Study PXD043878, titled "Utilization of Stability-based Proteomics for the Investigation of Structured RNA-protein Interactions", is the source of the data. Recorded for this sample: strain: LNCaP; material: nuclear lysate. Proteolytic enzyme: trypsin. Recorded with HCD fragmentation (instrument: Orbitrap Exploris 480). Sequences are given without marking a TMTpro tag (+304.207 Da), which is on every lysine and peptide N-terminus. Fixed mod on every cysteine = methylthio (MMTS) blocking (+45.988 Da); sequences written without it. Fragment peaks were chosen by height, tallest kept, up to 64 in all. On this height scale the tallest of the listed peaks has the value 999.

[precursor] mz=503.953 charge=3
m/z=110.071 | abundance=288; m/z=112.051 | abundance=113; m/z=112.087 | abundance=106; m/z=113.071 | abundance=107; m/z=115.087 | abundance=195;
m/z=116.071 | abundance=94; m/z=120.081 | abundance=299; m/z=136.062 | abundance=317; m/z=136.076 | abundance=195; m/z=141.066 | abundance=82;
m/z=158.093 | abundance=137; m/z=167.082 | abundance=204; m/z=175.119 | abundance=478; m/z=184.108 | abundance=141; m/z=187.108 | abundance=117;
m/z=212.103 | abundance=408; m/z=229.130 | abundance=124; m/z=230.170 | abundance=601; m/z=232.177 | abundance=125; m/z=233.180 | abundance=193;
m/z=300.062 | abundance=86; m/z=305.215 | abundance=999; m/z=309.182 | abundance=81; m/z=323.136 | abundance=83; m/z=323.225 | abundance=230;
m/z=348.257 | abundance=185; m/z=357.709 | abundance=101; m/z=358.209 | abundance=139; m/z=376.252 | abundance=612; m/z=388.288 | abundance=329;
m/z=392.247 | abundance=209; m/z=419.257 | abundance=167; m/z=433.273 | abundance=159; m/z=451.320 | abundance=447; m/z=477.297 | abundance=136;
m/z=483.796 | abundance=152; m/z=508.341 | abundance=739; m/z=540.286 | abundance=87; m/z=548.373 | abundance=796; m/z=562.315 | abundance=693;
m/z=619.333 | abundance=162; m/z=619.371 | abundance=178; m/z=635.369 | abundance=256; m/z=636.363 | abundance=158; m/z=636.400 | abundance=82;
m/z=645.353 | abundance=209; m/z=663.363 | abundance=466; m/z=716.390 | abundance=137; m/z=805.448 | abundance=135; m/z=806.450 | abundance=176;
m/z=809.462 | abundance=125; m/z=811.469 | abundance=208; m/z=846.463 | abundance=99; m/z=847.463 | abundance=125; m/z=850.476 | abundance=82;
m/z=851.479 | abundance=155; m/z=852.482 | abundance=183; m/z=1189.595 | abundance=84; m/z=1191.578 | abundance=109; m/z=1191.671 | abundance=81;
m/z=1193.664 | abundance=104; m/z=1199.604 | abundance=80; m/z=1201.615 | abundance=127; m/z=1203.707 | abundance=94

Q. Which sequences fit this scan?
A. AEGTPNQGK
Est. probability: 0.98

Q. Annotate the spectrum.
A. 305.215 -> tag ion, 348.257 -> a1, 376.252 -> b1, 451.320 -> y1, 477.297 -> a2, 508.341 -> y2, 562.315 -> b3, 619.371 -> y3-NH3, 635.369 -> a4, 636.400 -> y3, 645.353 -> b4-H2O, 663.363 -> b4